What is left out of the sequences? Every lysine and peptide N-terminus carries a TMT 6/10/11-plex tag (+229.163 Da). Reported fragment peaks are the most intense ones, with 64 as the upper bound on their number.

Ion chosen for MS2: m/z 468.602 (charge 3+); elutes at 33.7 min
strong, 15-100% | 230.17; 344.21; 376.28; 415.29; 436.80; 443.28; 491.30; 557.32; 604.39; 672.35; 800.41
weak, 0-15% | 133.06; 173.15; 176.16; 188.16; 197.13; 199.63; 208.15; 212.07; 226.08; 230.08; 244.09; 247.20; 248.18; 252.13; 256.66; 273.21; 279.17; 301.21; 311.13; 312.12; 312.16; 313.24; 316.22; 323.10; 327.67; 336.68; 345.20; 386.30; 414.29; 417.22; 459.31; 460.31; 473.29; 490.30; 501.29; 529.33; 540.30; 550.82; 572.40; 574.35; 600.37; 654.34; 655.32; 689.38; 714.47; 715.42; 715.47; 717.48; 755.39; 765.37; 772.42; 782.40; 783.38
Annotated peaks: internal-ND at 230.08, intact tag at 230.17, internal-DQ at 244.09, a1+ at 316.22, b1+ at 344.21, y1+ at 376.28, a2+ at 415.29, b2+ at 443.28, y2-H2O+ at 473.29, y2+ at 491.30, a3+ at 529.33, b3-NH3+ at 540.30, b3+ at 557.32, y3+ at 604.39, b4-H2O+ at 654.34, b4-NH3+ at 655.32, b4+ at 672.35, y4-NH3+ at 715.42, a5+ at 772.42, b5-H2O+ at 782.40, b5-NH3+ at 783.38, b5+ at 800.41
Call: NVNDQIDK [99%]
Modifications: only the fixed ones
Chemical formula: C54[13C]8H104N14[15N]2O20
Share of listed intensity explained: 76%
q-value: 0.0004
From protein: MICOS complex subunit Mic60 (Mitofilin, P91928)
Position in protein: 128-135
Stretches of unproven order: none

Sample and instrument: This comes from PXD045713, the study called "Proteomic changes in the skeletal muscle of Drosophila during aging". In terms of species, the sample is from Drosophila melanogaster. Recorded for this sample: run type: fraction series; strain: w1118; material: thorax (skeletal muscle), male; mixed conditions: age 1 week and 8 weeks; fraction: 6. Proteins were cut into peptides with trypsin. Mass spectrometer: Orbitrap Fusion. Fragmentation method: HCD.